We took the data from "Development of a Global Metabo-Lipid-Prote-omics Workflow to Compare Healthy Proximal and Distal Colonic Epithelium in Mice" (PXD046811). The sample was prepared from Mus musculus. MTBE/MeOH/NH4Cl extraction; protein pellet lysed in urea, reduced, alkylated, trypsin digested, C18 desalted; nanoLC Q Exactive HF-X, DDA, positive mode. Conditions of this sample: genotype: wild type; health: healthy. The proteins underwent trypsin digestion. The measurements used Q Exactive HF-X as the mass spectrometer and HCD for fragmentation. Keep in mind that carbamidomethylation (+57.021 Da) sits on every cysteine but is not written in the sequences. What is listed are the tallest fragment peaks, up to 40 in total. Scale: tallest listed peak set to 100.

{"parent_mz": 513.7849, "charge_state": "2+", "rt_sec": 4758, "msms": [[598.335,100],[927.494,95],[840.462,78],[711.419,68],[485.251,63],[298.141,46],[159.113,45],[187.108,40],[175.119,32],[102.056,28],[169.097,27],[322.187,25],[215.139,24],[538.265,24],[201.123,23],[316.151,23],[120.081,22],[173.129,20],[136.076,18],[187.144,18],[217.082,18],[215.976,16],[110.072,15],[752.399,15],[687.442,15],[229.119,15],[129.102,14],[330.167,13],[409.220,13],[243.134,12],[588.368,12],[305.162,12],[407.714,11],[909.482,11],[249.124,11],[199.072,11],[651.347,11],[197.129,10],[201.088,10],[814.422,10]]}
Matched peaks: y1 (175.12); y2 (322.19); y3 (485.25); y4 (598.34); y5 (711.42); y6 (840.46); y7 (927.49); b2 (187.11); b3 (316.15); y2-NH3 (305.16); y7-H2O (909.48); b2-H2O (169.10); b3-H2O (298.14); a2 (159.11); int SE-H2O (199.07); int EI-CO (215.14); int SE (217.08); int EI (243.13); int SEI (330.17); imm(E) (102.06); imm(F) (120.08); imm(Y) (136.08)
Top hit: VSEILYFR [99%]
Molecular formula: C49H75N11O13 | Theoretical neutral mass: 1025.5546 Da | Explained intensity: 76% | Measured neutral mass: 1025.555 Da
Another precursor seems to contribute: EFTLEFSR [z=2] - y3 (409.22); y4 (538.27); y5 (651.35); y6 (752.40)